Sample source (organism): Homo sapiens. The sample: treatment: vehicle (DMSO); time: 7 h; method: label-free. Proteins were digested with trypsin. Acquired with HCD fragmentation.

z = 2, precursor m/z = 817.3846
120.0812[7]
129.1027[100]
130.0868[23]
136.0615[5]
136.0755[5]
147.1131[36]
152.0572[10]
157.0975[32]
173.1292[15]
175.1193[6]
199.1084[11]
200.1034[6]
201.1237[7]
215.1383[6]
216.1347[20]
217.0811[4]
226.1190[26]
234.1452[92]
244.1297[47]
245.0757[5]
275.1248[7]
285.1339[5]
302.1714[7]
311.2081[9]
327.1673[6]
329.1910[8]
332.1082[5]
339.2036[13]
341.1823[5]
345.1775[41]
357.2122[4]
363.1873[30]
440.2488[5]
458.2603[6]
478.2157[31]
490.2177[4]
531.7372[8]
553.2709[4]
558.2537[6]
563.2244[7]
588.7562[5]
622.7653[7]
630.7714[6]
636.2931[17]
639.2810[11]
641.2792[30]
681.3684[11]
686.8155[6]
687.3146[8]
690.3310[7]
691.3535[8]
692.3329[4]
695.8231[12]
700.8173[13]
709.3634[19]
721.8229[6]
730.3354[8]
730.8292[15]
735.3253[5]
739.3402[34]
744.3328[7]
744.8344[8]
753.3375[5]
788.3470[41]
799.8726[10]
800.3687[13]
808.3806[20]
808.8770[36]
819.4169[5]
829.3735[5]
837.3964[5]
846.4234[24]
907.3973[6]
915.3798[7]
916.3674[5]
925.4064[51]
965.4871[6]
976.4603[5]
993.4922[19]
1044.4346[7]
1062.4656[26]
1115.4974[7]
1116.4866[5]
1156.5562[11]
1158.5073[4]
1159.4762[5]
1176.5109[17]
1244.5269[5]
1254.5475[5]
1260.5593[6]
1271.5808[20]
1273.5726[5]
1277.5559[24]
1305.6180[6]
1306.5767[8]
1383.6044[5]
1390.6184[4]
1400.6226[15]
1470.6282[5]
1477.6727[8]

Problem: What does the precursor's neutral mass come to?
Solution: Neutral mass: 1632.755 Da; formula: (m/z − 1.00728) × 2.

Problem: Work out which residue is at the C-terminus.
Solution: It is lysine (K).

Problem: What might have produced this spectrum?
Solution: GVSLTNHHFYDESK
Certainty: 99%

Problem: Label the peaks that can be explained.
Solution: a2 = 129.1027, y2 = 234.1452, y7 = 925.4064, b3 = 244.1297, y6 = 788.3470, y3-H2O = 345.1775, prec-NH3^2 = 808.8770, y1 = 147.1131, y12^2 = 739.3402, b2 = 157.0975, y4 = 478.2157, y5 = 641.2792, y3 = 363.1873, y8 = 1062.4656, b3-H2O = 226.1190, b8 = 846.4234, y10 = 1277.5559, y1-NH3 = 130.0868, prec-H2O^2 = 808.3806, a3 = 216.1347, b11 = 1271.5808, b7 = 709.3634, b9 = 993.4922, b11^2 = 636.2931, y9 = 1176.5109, y12-NH3^2 = 730.8292, b12 = 1400.6226, int SL-CO = 173.1292, b12^2 = 700.8173, b4-H2O = 339.2036, y11^2 = 695.8231, a7 = 681.3684, y10^2 = 639.2810, b10 = 1156.5562, y8^2 = 531.7372, y12-H2O^2 = 730.3354, y11-NH3^2 = 687.3146, y12 = 1477.6727, b7-H2O = 691.3535, b13^2+i = 744.8344, int HFYD = 563.2244, int SLT = 302.1714, int SL = 201.1237, b13^2 = 744.3328, imm. F = 120.0812, int HH = 275.1248, y7-H2O = 907.3973, y10-NH3^2 = 630.7714, int LT = 215.1383, b5 = 458.2603, y11-H2O^2 = 686.8155, int HF = 285.1339, y9-NH3 = 1159.4762, int DES = 332.1082, imm. Y = 136.0755, b11-NH3 = 1254.5475, b9-NH3 = 976.4603, b13-H2O^2 = 735.3253, b13-NH3 = 1470.6282, int DE = 245.0757, b12-NH3 = 1383.6044, b5-H2O = 440.2488, y9^2 = 588.7562, b4 = 357.2122, int ES = 217.0811, int TNHH = 490.2177, b7-NH3 = 692.3329, y9-H2O = 1158.5073

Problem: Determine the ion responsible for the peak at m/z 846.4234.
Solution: The signal at m/z 846.4234 is annotated b8: the first 8 residues (GVSLTNHH), charge 1+.

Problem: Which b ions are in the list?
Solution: b2, b3, b4, b5, b7, b8, b9, b10, b11, b12 and b13.

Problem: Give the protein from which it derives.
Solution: Glucosidase 2 subunit beta (PRKCSH, P14314), residues 22 to 35.

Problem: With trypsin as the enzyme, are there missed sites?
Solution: No site was missed.